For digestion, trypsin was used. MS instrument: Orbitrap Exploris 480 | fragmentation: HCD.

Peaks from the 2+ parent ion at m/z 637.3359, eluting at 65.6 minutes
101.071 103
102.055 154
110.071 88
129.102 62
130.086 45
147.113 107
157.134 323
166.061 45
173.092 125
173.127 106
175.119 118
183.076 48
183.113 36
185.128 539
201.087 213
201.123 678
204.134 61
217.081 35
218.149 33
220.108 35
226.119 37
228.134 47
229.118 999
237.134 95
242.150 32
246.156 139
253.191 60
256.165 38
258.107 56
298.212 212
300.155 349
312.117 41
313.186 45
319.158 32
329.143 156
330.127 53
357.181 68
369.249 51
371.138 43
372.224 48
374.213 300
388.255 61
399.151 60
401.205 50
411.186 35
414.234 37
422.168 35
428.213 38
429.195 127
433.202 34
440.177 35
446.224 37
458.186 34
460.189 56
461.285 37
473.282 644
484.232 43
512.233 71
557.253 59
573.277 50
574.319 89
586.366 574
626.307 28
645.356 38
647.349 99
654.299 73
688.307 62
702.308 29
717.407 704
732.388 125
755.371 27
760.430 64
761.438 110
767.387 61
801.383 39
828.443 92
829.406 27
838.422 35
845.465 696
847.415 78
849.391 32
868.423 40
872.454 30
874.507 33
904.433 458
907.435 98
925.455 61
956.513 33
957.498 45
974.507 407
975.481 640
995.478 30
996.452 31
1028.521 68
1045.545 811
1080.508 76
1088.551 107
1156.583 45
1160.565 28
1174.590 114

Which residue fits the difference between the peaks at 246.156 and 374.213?
The step is 128.057; glutamine (Q) has residue mass 128.059 and matches it.

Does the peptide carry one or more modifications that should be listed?
No, there is none to report.

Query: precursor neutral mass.
Neutral mass: 1272.657 Da; formula: (m/z − 1.00728) × 2.

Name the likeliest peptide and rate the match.
* VEAEQMIVQAR (99%)

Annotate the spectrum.
101.071 [Q immonium] | 102.055 [E immonium] | 173.092 [EA-CO internal] | 175.119 [y1] | 183.076 [EA-H2O internal] | 201.087 [EA internal] | 201.123 [a2] | 228.134 [VQ internal] | 229.118 [b2] | 246.156 [y2] | 258.107 [EQ internal] | 300.155 [b3] | 312.117 [EAE-H2O internal] | 329.143 [AEQ internal] | 330.127 [EAE internal] | 374.213 [y3] | 401.205 [a4] | 411.186 [b4-H2O] | 429.195 [b4] | 458.186 [EAEQ internal] | 460.189 [AEQM internal] | 473.282 [y4] | 557.253 [b5] | 586.366 [y5] | 717.407 [y6] | 801.383 [b7] | 828.443 [y7-NH3] | 845.465 [y7] | 974.507 [y8] | 1045.545 [y9] | 1156.583 [y10-H2O] | 1174.590 [y10]
Likely interfering peptide: LVHGSC[+57.0215]LASIGAVSNPDHANINDGK [z=4] - 147.113 [y1] | 204.134 [y2] | 433.202 [y4] | 654.299 [b6] | 767.387 [b7] | 838.422 [b8] | 868.423 [y8] | 925.455 [b9] | 1080.508 [y10]